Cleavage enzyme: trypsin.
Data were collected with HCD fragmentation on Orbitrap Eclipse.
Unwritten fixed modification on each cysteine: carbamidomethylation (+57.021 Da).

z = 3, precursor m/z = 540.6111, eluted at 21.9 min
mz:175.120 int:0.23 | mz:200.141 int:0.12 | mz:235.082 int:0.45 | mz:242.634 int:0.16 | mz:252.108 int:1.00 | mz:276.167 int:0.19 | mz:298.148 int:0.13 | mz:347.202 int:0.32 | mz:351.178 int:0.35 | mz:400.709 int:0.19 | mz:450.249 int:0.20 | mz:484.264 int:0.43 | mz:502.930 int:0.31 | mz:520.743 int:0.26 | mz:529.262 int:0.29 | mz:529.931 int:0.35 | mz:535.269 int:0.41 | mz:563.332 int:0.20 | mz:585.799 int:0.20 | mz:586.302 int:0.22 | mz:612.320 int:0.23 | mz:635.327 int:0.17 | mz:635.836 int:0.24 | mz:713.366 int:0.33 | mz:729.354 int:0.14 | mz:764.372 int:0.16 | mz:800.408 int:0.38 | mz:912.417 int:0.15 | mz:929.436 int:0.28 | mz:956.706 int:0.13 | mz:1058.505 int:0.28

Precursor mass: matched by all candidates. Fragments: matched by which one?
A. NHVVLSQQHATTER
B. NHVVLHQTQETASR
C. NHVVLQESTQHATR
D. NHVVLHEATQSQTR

Result: C, NHVVLQESTQHATR.

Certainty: near certain
Assignments:
* 175.120 = y1
* 235.082 = b2-NH3
* 242.634 = y4++
* 252.108 = b2
* 276.167 = y2
* 298.148 = y5-NH3++
* 347.202 = y3
* 351.178 = b3
* 400.709 = y7++
* 450.249 = b4
* 484.264 = y4
* 520.743 = y9-NH3++
* 529.262 = y9++
* 563.332 = b5
* 585.799 = y10++
* 586.302 = y10++ isotope
* 612.320 = y5
* 635.327 = y11++
* 713.366 = y6
* 800.408 = y7
* 912.417 = y8-NH3
* 929.436 = y8